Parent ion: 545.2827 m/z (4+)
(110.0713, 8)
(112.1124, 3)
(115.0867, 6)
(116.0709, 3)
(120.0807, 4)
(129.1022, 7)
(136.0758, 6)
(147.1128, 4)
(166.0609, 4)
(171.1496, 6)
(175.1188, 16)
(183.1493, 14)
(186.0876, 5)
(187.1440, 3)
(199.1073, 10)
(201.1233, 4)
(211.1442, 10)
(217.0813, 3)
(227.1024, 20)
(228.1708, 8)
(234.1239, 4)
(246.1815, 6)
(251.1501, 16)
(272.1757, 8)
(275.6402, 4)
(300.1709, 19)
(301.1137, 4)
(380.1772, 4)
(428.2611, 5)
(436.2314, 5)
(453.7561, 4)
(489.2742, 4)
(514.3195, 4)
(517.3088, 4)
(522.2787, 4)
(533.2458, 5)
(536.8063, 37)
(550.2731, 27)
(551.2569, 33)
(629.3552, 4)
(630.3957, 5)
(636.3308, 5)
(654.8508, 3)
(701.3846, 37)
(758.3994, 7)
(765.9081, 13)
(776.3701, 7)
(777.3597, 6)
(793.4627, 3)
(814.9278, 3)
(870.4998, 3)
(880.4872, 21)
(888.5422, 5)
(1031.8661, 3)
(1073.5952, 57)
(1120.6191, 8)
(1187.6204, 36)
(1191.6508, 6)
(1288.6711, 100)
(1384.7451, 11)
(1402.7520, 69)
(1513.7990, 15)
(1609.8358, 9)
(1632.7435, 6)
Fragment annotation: {"imm H": 110.0713, "y(1)": 175.1188, "internal-NA": 186.0876, "internal-PE-CO": 199.1073, "internal-TD": 217.0813, "internal-PE": 227.1024, "b(2)": 251.1501, "b(5) 2+": 275.6402, "internal-DGQ": 301.1137, "b(7)-NH3 2+": 380.1772, "b(4)": 436.2314, "a(5)": 522.2787, "b(5)-NH3": 533.2458, "y(9) 2+": 536.8063, "b(5)": 550.2731, "y(5)-NH3": 629.3552, "y(11)-NH3 2+": 636.3308, "y(12) 2+": 701.3846, "y(13) 2+": 765.9081, "b(7)": 776.3701, "y(7)-NH3": 870.4998, "y(10)": 1187.6204, "y(11)": 1288.6711, "y(12)-NH3": 1384.7451, "y(14)-H2O": 1609.8358}
Hits:
- IHNANPELTDGQIQAMLRR as its M+1 isotope (confidence 0.80)
- IHNAN[Deamidated]PELTDGQIQAMLRR (confidence 0.05)
- another sequence or form (confidence 0.15)
Protein: Acetyl-CoA carboxylase 1 (ACACA, Q13085)
Observed mass: 2177.102 Da (M+1 peak)

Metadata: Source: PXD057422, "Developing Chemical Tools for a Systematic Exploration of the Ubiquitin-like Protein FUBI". This one is from Homo sapiens. Recorded for this sample: strain: HEK293T; material: cell lysate pulldown; extract: neutravidin affinity pulldown. The peptides result from digestion with trypsin. Instrument of acquisition: Orbitrap Exploris 480. Fragment peaks have been charge-reduced to 1+ wherever their charge could be determined.